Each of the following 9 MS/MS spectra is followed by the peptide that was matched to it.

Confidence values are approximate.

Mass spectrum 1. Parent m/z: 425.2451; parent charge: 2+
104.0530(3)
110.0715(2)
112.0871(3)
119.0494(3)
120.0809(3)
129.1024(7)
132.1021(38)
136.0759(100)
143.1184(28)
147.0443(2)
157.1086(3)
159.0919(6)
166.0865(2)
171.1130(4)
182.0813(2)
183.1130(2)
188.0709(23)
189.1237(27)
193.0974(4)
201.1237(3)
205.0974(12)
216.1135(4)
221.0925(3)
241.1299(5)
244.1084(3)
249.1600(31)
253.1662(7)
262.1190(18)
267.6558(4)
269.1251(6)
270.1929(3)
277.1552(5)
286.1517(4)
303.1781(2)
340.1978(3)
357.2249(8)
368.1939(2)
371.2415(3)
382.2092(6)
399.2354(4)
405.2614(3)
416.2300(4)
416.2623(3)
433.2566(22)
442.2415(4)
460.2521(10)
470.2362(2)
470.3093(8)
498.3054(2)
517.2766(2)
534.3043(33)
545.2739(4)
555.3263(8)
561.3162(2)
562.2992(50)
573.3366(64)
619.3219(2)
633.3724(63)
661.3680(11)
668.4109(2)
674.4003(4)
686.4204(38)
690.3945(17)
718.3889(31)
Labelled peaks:
* 132.1021 = y1
* 189.1237 = y2
* 573.3366 = y5
* 686.4204 = y6
* 277.1552 = b2
* 433.2566 = b3
* 562.2992 = b4
* 661.3680 = b5
* 718.3889 = b6
* 171.1130 = y2-H2O
* 555.3263 = y5-H2O
* 668.4109 = y6-H2O
* 416.2300 = b3-NH3
* 545.2739 = b4-NH3
* 249.1600 = a2
* 405.2614 = a3
* 534.3043 = a4
* 633.3724 = a5
* 690.3945 = a6
* 270.1929 = int. IR
* 286.1517 = int. RE
* 399.2354 = int. IRE
* 442.2415 = int. REVG
* 498.3054 = int. IREV
* 112.0871 = imm. R-NH3
* 136.0759 = imm. Y
Candidates, best first:
#1 YIREVGL, 0.99
Modified residues: none
Calculated monoisotopic mass: 848.4756 Da
Cleavages seen: 6 of 6
Order not fixed by the main ion series: none

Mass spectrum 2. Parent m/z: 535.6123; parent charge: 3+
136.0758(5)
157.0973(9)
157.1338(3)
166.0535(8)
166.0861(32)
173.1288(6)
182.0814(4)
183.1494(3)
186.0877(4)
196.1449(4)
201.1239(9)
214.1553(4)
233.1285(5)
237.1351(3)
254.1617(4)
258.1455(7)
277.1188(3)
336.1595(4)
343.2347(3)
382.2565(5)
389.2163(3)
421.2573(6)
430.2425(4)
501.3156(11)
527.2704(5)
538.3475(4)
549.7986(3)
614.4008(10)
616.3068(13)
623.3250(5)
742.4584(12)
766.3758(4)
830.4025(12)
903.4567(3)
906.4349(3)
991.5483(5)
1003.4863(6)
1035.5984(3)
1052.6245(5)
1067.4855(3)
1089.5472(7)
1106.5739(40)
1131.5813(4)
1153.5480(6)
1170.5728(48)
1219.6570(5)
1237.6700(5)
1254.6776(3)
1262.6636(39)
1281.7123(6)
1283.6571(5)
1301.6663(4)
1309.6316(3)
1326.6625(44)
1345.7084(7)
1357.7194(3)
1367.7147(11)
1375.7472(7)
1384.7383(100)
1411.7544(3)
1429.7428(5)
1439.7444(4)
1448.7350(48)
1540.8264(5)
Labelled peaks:
* 166.0861 = y1
* 766.3758 = y6
* 1067.4855 = y9
* 1448.7350 = y12
* 157.0973 = b2
* 538.3475 = b5
* 1326.6625 = b12
* 1439.7444 = b13
* 906.4349 = y8-CH4SO
* 1003.4863 = y9-CH4SO
* 1131.5813 = y10-CH4SO
* 1384.7383 = y12-CH4SO
* 1262.6636 = b12-CH4SO
* 1309.6316 = b12-NH3
* 1375.7472 = b13-CH4SO
* 1411.7544 = a13
* 382.2565 = int. PRK
Candidates, best first:
#1 GVPRKPGM(ox)TRDDLF, 0.85
Modified residues: oxidation on M8
Calculated monoisotopic mass: 1603.8141 Da
Cleavages seen: 5 of 13
Order not fixed by the main ion series: G1-V2, P3-K5, P6-M8, T9-D12

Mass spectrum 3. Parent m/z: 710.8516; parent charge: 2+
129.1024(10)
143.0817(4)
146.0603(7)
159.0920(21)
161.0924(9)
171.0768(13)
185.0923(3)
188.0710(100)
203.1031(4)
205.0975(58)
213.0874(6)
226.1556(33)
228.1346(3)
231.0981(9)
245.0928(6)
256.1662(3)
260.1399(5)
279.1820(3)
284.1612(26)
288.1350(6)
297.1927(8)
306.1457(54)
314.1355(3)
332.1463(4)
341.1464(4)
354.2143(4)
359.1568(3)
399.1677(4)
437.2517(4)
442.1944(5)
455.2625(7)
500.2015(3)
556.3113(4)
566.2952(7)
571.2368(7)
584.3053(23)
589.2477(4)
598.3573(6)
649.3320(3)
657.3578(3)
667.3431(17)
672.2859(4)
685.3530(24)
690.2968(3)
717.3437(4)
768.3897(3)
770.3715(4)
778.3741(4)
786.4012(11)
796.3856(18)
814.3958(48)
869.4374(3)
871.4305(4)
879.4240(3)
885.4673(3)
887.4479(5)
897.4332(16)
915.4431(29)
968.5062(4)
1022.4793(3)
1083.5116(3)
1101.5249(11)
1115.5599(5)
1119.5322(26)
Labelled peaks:
* 205.0975 = y1
* 306.1457 = y2
* 1022.4793 = y9
* 1119.5322 = y10
* 667.3431 = y12²⁺
* 598.3573 = b6
* 885.4673 = b9
* 1115.5599 = b11
* 288.1350 = y2-H2O
* 1101.5249 = y10-H2O
* 171.0768 = b2-H2O
* 284.1612 = b3-H2O
* 968.5062 = b10-H2O
* 161.0924 = a2
* 297.1927 = int. PKA
* 314.1355 = int. TET-H2O
* 332.1463 = int. TET
* 354.2143 = int. PKAG
* 359.1568 = int. AGTE
* 455.2625 = int. PKAGT
* 584.3053 = int. PKAGTE
* 159.0920 = imm. W
Candidates, best first:
#1 STIPKAGTETETW, 0.99
Modified residues: none
Calculated monoisotopic mass: 1419.6882 Da
Cleavages seen: 7 of 12
Order not fixed by the main ion series: T2-I3, K5-A6, G7-E9, T10-E11

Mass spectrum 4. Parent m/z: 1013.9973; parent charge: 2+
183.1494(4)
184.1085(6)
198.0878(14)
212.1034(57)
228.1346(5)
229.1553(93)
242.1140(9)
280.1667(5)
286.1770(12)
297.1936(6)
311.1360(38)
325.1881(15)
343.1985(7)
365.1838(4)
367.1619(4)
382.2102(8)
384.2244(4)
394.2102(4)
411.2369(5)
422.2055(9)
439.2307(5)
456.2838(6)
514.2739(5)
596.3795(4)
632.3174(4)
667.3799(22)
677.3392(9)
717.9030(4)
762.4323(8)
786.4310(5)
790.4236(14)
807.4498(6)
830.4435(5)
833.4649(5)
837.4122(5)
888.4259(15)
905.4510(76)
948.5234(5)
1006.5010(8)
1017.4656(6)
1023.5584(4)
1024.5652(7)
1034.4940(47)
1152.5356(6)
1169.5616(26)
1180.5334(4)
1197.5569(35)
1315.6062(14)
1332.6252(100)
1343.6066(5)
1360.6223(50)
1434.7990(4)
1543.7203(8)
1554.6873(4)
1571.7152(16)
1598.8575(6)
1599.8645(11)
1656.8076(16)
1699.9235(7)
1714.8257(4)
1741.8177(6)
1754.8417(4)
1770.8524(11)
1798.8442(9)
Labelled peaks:
* 229.1553 = y2
* 286.1770 = y3
* 343.1985 = y4
* 456.2838 = y5
* 667.3799 = y7
* 830.4435 = y8
* 514.2739 = b4
* 677.3392 = b5
* 790.4236 = b6
* 905.4510 = b7
* 1034.4940 = b8
* 1197.5569 = b9
* 1360.6223 = b10
* 1571.7152 = b12
* 1741.8177 = b14
* 1798.8442 = b15
* 325.1881 = y4-H2O
* 888.4259 = b7-NH3
* 1017.4656 = b8-NH3
* 1180.5334 = b9-NH3
* 1343.6066 = b10-NH3
* 1554.6873 = b12-NH3
* 762.4323 = a6
* 1006.5010 = a8
* 1169.5616 = a9
* 1332.6252 = a10
* 1543.7203 = a12
* 1770.8524 = a15
* 184.1085 = int. PN-CO
* 212.1034 = int. PN
* 228.1346 = int. NI
* 382.2102 = int. PNIG
* 439.2307 = int. PNIGG
Candidates, best first:
#1 RTQQYIDEYYPNIGGPL, 0.99
Modified residues: none
Calculated monoisotopic mass: 2025.9796 Da
Cleavages seen: 11 of 16
Order not fixed by the main ion series: R1-Q4, P11-N12, P16-L17

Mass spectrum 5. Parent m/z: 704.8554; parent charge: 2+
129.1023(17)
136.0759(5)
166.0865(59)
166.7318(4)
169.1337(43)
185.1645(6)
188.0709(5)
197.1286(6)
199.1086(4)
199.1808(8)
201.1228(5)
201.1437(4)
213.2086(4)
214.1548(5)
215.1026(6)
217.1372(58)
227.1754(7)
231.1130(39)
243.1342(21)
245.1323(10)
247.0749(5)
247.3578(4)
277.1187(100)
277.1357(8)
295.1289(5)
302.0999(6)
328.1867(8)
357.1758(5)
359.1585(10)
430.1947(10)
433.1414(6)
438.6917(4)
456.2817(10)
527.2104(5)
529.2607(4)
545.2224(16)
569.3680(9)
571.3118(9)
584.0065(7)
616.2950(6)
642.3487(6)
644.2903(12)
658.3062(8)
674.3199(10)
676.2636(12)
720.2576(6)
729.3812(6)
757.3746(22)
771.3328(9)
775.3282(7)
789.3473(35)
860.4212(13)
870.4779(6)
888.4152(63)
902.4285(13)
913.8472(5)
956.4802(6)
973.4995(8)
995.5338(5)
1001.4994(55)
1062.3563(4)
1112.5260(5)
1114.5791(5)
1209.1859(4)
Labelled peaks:
* 166.0865 = y1
* 295.1289 = y2
* 245.1323 = b2
* 674.3199 = b6
* 789.3473 = b7
* 888.4152 = b8
* 1001.4994 = b9
* 1114.5791 = b10
* 277.1187 = y2-H2O
* 771.3328 = b7-H2O
* 217.1372 = a2
* 860.4212 = a8
* 973.4995 = a9
* 199.1808 = int. LI-CO
* 215.1026 = int. DV
* 227.1754 = int. LI
* 243.1342 = int. IE
* 247.0749 = int. MD
* 302.0999 = int. DAD
* 328.1867 = int. DVL
* 359.1585 = int. DKD
* 430.1947 = int. DADK
* 433.1414 = int. MDAD
* 456.2817 = int. KDVL
Candidates, best first:
#1 IMDADKDVLIEF, 0.99
Modified residues: none
Calculated monoisotopic mass: 1407.6956 Da
Cleavages seen: 7 of 11
Order not fixed by the main ion series: I1-M2, D3-K6

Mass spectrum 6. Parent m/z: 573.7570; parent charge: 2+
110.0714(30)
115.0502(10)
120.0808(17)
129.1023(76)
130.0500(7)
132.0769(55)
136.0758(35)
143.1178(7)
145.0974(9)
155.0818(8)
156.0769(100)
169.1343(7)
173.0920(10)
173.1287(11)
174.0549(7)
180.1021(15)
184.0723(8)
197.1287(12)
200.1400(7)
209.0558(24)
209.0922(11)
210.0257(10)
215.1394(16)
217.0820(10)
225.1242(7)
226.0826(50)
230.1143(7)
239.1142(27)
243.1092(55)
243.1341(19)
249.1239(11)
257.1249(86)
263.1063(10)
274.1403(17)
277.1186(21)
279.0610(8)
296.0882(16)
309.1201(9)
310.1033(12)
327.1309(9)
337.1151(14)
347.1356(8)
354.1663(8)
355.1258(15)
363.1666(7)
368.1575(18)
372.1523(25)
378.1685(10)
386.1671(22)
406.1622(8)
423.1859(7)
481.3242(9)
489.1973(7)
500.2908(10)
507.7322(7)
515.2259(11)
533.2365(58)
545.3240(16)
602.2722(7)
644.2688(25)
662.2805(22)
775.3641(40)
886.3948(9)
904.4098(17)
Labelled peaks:
* 156.0769 = y1
* 257.1249 = y2
* 386.1671 = y3
* 533.2365 = y4
* 662.2805 = y5
* 775.3641 = y6
* 904.4098 = y7
* 243.1092 = b2
* 372.1523 = b3
* 239.1142 = y2-H2O
* 368.1575 = y3-H2O
* 515.2259 = y4-H2O
* 644.2688 = y5-H2O
* 886.3948 = y7-H2O
* 507.7322 = y8-H2O²⁺
* 226.0826 = b2-NH3
* 355.1258 = b3-NH3
* 215.1394 = int. EL-CO
* 225.1242 = int. EL-H2O
* 243.1341 = int. EL
* 249.1239 = int. EF-CO
* 277.1186 = int. EF
* 378.1685 = int. FET
* 406.1622 = int. EFE
* 110.0714 = imm. H
* 120.0808 = imm. F
Candidates, best first:
#1 NQELEFETH, 0.99
Modified residues: none
Calculated monoisotopic mass: 1145.4989 Da
Cleavages seen: 7 of 8
Order not fixed by the main ion series: N1-Q2

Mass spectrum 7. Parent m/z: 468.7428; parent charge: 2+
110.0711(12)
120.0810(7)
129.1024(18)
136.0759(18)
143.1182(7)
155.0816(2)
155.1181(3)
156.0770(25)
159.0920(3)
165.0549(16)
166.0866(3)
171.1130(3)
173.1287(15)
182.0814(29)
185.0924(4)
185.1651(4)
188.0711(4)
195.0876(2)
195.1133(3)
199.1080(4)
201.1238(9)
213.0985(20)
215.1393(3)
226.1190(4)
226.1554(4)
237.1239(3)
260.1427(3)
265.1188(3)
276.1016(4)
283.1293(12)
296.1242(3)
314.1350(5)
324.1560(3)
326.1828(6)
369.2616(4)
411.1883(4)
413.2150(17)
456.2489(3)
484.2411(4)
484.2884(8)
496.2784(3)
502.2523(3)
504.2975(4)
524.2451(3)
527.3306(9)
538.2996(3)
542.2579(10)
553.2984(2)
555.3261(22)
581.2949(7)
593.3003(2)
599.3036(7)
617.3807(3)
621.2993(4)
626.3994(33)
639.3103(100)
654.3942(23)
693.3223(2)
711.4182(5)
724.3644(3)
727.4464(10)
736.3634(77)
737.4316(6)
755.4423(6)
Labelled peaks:
* 156.0770 = y1
* 213.0985 = y2
* 326.1828 = y3
* 413.2150 = y4
* 542.2579 = y5
* 639.3103 = y6
* 736.3634 = y7
* 201.1238 = b2
* 195.0876 = y2-H2O
* 524.2451 = y5-H2O
* 621.2993 = y6-H2O
* 173.1287 = a2
* 143.1182 = int. LG-CO
* 171.1130 = int. LG
* 185.0924 = int. SP
* 195.1133 = int. PP
* 296.1242 = int. PES-H2O
* 314.1350 = int. PES
* 324.1560 = int. PPE
* 411.1883 = int. SPPE
* 484.2411 = int. PESLG
* 581.2949 = int. PPESLG
* 110.0711 = imm. H
Candidates, best first:
#1 LSPPESLGH, 0.99
Modified residues: none
Calculated monoisotopic mass: 935.4712 Da
Cleavages seen: 7 of 8
Order not fixed by the main ion series: L1-S2

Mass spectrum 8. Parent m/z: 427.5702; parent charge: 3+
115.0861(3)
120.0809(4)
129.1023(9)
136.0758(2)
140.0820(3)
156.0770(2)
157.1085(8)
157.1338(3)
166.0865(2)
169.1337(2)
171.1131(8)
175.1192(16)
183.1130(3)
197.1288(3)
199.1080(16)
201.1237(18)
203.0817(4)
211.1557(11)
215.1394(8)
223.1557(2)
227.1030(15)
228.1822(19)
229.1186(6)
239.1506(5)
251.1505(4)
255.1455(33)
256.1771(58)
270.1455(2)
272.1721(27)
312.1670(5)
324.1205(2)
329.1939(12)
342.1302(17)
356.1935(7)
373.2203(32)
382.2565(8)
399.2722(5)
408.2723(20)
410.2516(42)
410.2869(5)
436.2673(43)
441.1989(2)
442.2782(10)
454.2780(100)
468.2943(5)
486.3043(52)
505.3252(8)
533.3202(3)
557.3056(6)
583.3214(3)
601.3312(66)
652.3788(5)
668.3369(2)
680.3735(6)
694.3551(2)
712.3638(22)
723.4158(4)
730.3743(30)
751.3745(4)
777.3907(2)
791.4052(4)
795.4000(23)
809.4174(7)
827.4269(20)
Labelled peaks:
* 175.1192 = y1
* 272.1721 = y2
* 373.2203 = y3
* 486.3043 = y4
* 601.3312 = y5
* 730.3743 = y6
* 827.4269 = y7
* 256.1771 = b2
* 454.2780 = b4
* 680.3735 = b6
* 795.4000 = b7
* 157.1085 = y1-H2O
* 255.1455 = y2-NH3
* 356.1935 = y3-NH3
* 468.2943 = y4-H2O
* 583.3214 = y5-H2O
* 712.3638 = y6-H2O
* 809.4174 = y7-H2O
* 239.1506 = b2-NH3
* 120.0809 = b2-NH3²⁺
* 436.2673 = b4-H2O
* 533.3202 = b5-H2O
* 777.3907 = b7-H2O
* 228.1822 = a2
* 652.3788 = a6
* 169.1337 = int. VP-CO
* 171.1131 = int. PT-CO
* 197.1288 = int. VP
* 199.1080 = int. PT
* 201.1237 = int. DI-CO
* 215.1394 = int. IT
* 227.1030 = int. PE
* 229.1186 = int. DI
* 324.1205 = int. PED-H2O
* 342.1302 = int. PED
Candidates, best first:
#1 RVPTPEDITPR, 0.99
Modified residues: none
Calculated monoisotopic mass: 1279.6884 Da
Cleavages seen: 8 of 10
Order not fixed by the main ion series: R1-V2, P3-T4

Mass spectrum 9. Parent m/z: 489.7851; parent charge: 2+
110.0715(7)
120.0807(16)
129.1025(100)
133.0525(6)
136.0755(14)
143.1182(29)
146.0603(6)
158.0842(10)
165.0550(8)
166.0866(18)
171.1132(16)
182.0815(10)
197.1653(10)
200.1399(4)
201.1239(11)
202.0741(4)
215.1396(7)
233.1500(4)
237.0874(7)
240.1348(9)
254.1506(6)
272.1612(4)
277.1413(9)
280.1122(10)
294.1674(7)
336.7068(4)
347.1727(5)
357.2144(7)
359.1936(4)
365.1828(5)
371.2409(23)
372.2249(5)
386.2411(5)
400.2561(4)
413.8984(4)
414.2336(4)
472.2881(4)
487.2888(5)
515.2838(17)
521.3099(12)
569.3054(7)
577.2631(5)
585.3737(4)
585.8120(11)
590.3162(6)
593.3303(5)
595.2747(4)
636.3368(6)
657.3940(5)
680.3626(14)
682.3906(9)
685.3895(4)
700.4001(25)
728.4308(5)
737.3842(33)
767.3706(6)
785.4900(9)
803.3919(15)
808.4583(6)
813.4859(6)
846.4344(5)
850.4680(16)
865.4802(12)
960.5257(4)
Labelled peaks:
* 166.0866 = y1
* 593.3303 = y5
* 680.3626 = y6
* 808.4583 = y7
* 865.4802 = y8
* 171.1132 = b2
* 386.2411 = b4
* 585.3737 = b6
* 700.4001 = b7
* 813.4859 = b8
* 682.3906 = b7-H2O
* 143.1182 = a2
* 785.4900 = a8
* 357.2144 = int. KDL
* 120.0807 = imm. F
Candidates, best first:
#1 LGKSAKDLF, 0.99
Modified residues: none
Calculated monoisotopic mass: 977.5546 Da
Cleavages seen: 7 of 8
Order not fixed by the main ion series: A5-K6

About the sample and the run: The biological material was derived from Caenorhabditis elegans. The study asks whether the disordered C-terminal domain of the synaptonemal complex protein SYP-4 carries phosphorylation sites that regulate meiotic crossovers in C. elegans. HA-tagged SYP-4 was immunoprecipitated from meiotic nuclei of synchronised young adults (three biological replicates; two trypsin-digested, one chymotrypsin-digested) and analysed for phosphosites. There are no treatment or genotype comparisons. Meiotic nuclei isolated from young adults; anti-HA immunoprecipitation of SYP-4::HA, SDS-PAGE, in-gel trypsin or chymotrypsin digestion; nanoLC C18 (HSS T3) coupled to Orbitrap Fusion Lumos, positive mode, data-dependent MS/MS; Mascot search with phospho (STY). The peptides come from proteins digested with chymotrypsin.